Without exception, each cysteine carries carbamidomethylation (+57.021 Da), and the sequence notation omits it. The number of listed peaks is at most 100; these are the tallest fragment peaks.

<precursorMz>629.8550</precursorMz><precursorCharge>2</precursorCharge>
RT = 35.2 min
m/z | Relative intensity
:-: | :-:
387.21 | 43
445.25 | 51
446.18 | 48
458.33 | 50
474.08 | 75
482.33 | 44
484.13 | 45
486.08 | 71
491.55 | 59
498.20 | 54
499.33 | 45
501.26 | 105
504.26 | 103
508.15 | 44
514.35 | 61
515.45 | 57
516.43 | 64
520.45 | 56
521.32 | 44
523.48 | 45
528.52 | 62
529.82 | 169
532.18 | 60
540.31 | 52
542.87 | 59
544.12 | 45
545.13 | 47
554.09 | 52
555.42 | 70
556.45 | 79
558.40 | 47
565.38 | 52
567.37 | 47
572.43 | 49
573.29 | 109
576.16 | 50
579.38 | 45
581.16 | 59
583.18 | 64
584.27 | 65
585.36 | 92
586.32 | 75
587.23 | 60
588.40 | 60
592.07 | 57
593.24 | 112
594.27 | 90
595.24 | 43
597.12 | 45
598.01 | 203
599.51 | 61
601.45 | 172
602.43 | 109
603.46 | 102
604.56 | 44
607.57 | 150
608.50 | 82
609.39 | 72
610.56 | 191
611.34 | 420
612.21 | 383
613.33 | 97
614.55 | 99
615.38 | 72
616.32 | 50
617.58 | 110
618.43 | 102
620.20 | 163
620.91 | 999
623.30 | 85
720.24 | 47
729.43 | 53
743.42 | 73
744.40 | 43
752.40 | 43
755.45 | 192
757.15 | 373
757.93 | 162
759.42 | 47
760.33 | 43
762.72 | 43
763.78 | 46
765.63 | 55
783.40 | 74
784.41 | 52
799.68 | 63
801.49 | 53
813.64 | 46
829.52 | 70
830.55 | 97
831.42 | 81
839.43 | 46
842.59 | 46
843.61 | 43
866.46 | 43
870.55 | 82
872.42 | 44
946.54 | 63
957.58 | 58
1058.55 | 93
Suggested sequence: SLTSDPTVAVLR (prob. 99%)
PTMs: none | Molecular formula: C54H95N15O19 | Theoretical neutral mass: 1257.6929 Da | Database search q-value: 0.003 | Order not fixed by the main ion series: S1-L2, T7-V8, V10-R12
Fragment ions:
387.21	y3
458.33	y4
504.26	b5
529.82	y10(2+)
601.45	b6
620.91	p-H2O(2+)
755.45	y7
783.40	b8-H2O
801.49	b8
870.55	y8
872.42	b9
957.58	y9
1058.55	y10

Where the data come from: Recorded for this sample: run type: standard; material: synthetic tryptic peptide pool. Mass spectrometer Orbitrap Fusion ETD, fragmentation CID. MS2 resolution: low (0.5 m/z tolerance). Sample: chemically synthesised peptides.